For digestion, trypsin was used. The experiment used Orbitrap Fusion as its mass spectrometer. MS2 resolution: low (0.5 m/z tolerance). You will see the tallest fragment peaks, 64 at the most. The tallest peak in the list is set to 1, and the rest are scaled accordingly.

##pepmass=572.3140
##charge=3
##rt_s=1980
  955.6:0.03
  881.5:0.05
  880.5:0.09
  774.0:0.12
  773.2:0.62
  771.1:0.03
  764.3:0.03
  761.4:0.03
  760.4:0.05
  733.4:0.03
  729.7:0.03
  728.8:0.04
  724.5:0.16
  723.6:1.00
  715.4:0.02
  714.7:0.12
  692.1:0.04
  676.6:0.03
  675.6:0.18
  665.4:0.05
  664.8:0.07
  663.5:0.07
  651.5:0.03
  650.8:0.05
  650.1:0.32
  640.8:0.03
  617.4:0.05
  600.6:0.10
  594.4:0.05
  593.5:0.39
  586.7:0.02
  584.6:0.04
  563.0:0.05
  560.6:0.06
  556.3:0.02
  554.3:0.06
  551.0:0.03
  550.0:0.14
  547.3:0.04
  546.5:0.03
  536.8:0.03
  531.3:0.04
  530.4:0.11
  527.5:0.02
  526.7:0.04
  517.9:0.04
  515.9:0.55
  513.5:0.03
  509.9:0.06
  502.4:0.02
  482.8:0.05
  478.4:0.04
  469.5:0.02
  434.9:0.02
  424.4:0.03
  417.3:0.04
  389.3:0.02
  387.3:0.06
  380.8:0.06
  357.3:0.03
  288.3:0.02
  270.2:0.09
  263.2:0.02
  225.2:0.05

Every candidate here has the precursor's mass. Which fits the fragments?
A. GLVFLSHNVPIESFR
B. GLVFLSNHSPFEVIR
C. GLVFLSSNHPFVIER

Answer B: GLVFLSNHSPFEVIR.

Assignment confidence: secure
Marked peaks:
y2 +IR: 288.3
y3 +V: 387.3
y6 +PFE: 760.4
y7²⁺ +S: 424.4
y9²⁺ +NH: 550.0
y10²⁺ +S: 593.5
y11²⁺ +L: 650.1
y12²⁺ +F: 723.6
y13²⁺ +V: 773.2
y13³⁺: 515.9
b3 +GLV: 270.2
b4 +F: 417.3
b5 +L: 530.4
b6 +S: 617.4
b9 +NHS: 955.6
b9²⁺: 478.4
b11²⁺ +PF: 600.6
b12²⁺ +E: 664.8
b13²⁺ or y12-H2O²⁺: 714.7
b5 13C: 531.3
y6 13C: 761.4